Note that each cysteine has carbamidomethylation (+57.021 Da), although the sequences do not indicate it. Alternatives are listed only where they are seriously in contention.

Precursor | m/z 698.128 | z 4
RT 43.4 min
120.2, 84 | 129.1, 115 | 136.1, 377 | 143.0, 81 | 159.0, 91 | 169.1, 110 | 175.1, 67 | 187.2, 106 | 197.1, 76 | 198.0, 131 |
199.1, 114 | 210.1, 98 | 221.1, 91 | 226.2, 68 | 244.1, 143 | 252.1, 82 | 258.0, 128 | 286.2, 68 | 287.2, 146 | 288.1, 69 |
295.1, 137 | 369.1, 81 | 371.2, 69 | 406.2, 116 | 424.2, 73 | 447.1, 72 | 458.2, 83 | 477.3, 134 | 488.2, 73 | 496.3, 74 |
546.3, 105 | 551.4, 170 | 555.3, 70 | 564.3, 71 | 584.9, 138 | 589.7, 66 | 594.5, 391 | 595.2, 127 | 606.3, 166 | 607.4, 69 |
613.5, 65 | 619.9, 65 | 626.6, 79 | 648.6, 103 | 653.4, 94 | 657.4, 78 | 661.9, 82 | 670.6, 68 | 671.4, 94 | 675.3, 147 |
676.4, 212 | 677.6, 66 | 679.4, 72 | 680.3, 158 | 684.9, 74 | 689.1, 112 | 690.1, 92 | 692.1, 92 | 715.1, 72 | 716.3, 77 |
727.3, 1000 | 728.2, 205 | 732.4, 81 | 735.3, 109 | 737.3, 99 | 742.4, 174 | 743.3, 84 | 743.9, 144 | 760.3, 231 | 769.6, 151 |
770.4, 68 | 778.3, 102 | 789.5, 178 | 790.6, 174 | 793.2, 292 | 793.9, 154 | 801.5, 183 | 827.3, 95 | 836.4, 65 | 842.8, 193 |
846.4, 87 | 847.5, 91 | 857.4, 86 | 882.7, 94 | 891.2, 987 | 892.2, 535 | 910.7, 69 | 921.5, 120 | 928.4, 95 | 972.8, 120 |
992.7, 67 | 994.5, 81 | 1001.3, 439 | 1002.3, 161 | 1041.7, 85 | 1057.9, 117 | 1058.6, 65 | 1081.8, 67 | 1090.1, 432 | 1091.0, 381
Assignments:
* 891.2 = y16 2+
* 1001.3 = y18 2+
* 594.5 = y16 3+
* 136.1 = Imm-Y
* 793.2 = y14 2+
* 842.8 = y15 2+ or b16 2+
* 789.5 = y7-H2O
* 551.4 = y5
* 675.3 = b7
* 244.1 = y2
* 258.0 = b3
* 972.8 = y17 2+
* 921.5 = y8
* 1057.9 = y19 2+
* 129.1 = y1-H2O
* 169.1 = b2-H2O
* 187.2 = b2
* 458.2 = b5-H2O
* 657.4 = b7-H2O
* 679.4 = y6
* 715.1 = y12 2+
* 371.2 = b4-H2O
* 226.2 = y2-H2O
* 992.7 = y9
Candidate sequences: {"EGAMSAQLGYPVVGWHIANKKPPLPK picked at isotope +1": "good"}
Calculated monoisotopic mass: 2787.4894 Da; Bonds covered: 13 of 25; From protein: Dystroglycan 1 (DAG1, Q14118); Measured neutral mass: 2788.483 Da (M+1 peak); Order not fixed by the main ion series: E1-G2, M4-Q7, P11-V12, V13-G14, W15-I17, N19-K20, P22-L24, P25-K26

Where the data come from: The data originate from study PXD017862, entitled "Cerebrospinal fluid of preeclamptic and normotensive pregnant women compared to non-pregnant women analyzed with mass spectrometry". Sampled organism(s): Homo sapiens. The sample: material: cerebrospinal fluid. Digestion: trypsin. Tandem mass spectra were obtained on Orbitrap Fusion Lumos by means of HCD fragmentation. Fragment tolerance: 0.5 m/z.